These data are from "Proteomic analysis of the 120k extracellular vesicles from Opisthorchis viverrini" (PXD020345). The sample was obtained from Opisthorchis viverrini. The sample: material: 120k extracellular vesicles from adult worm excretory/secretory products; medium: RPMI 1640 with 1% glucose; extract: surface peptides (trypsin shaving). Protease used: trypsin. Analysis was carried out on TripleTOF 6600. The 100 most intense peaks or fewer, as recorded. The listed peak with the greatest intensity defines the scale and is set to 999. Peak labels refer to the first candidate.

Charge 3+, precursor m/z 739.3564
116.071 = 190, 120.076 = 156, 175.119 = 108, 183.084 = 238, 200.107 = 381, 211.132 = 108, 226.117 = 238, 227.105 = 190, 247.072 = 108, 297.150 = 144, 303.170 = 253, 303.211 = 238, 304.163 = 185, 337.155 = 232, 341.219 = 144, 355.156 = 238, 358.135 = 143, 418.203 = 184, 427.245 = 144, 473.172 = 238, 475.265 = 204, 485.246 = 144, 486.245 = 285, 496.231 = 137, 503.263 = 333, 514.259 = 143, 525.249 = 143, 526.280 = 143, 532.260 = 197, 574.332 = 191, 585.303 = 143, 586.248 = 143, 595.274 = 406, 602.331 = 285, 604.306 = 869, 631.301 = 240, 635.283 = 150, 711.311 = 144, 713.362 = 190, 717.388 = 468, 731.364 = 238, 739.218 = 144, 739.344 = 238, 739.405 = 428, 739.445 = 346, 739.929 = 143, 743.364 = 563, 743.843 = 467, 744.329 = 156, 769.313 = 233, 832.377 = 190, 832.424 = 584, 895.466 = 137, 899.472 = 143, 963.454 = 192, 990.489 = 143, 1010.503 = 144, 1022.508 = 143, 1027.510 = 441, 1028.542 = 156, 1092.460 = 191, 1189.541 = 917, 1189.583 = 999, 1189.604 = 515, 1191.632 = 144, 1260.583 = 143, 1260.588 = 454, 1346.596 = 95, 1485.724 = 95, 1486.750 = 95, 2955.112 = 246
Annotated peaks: 175.119 y1 | 200.107 b2 | 226.117 internal PQ | 304.163 internal FGV | 418.203 y3 | 473.172 internal PEMD | 475.265 a5 | 485.246 b5-H2O | 503.263 b5 | 574.332 a6 | 585.303 b6-NH3 | 595.274 y10²⁺ | 602.331 b6 | 604.306 y5 | 713.362 b7-H2O | 717.388 y6 | 731.364 b7 | 743.364 y13²⁺ | 832.424 y7 | 963.454 y8 | 1010.503 b10-NH3 | 1027.510 b10 | 1189.541 y10 | 1260.588 y11 | 1485.724 y13
Suggested sequence: AQFGVVEPQAPEMDLSVDQR
Reliability: 99%
Bonds covered: 12 of 19 | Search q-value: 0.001 | Neutral mass: 2215.047 Da | Residues the ladder does not order: A1-Q2, F3-V5, P8-Q9, P11-E12, S16-V17, D18-Q19